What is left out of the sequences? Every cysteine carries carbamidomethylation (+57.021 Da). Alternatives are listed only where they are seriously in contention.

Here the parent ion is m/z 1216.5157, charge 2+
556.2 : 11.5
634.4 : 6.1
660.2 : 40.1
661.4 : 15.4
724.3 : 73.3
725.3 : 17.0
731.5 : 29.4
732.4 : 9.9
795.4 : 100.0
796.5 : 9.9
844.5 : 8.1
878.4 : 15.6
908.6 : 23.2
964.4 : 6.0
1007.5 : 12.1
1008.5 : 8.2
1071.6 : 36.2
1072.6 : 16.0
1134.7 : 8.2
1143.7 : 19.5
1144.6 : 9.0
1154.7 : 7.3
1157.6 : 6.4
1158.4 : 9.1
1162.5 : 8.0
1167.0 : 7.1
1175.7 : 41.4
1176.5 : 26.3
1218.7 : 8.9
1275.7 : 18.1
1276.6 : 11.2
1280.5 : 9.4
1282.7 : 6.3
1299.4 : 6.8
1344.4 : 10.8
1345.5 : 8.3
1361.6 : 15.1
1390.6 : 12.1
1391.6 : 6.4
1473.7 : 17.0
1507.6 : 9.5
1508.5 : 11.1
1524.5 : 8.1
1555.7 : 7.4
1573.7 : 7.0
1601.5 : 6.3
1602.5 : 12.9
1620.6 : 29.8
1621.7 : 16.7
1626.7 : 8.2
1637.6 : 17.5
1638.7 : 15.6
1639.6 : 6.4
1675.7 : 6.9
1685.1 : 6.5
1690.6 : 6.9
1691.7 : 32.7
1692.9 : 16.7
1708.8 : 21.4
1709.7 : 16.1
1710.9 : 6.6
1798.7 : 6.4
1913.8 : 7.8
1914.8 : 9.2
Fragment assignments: y4 at 556.2 | y6 at 724.3 | y7 at 795.4 | y8 at 908.6 | y9 at 1071.6 | y10 at 1218.7 | y11 at 1275.7 | y12 at 1390.6 | y15 at 1798.7 | y16 at 1913.8 | b5 at 634.4 | b9 at 1157.6 | b11 at 1361.6 | b13 at 1637.6 | b14 at 1708.8 | b6-17 at 731.5 | b11-17 at 1344.4 | b12-17 at 1507.6 | b14-18 at 1690.6 | b14-17 at 1691.7 | y6 iso1 at 725.3 | b6-17 iso1 at 732.4 | y7 iso1 at 796.5 | y9 iso1 at 1072.6 | y11 iso1 at 1276.6 | b11-17 iso1 at 1345.5 | y12 iso1 at 1391.6 | b12-17 iso1 at 1508.5 | b13 iso1 at 1638.7 | b14 iso1 at 1709.7 | y16 iso1 at 1914.8
Putative peptide: QYNLDNMM(+31.99)DGFYIAPAFM(+15.99)DK
ID confidence: 65%
Competing matches: QYNLDNM(+31.99)MDGFYIAPAFM(+15.99)DK (25%)
Localization is not certain.
Precursor neutral mass: 2431.017 Da

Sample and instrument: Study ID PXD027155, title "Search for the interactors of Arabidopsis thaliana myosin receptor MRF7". The sample is from Arabidopsis thaliana. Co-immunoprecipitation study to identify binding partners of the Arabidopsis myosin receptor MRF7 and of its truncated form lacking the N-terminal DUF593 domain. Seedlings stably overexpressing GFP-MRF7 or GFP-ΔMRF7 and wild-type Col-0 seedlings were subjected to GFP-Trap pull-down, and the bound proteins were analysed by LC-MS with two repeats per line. Sample conditions: strain: Col-0; material: whole seedlings; genotype: overexpression of GFP-MRF7; treatment: GFP-Trap pull-down; time: 2 weeks; medium: half-strength MS agar; extract: GFP-Trap co-immunoprecipitate, in-gel trypsin digest. The protease here was trypsin. The instrument was LTQ Orbitrap Velos, and the fragmentation method was CID. Low-resolution MS/MS; allow 0.5 m/z on fragment masses.